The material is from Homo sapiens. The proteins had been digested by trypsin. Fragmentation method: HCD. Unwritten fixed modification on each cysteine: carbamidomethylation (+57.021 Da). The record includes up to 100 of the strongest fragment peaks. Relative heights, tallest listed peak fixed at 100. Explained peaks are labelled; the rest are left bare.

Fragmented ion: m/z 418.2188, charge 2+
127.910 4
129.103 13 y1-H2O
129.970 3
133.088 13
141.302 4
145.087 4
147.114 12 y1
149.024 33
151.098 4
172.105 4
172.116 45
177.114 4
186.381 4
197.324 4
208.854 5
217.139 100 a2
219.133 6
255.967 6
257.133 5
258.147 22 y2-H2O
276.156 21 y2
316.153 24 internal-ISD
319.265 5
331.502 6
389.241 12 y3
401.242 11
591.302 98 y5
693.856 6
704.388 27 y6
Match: MISDIEK 0.99
Modifications: none | Elemental formula: C35H62N8O13S | Matched intensity: 65% | Protein match: Centromere protein U (CENPU, Q71F23)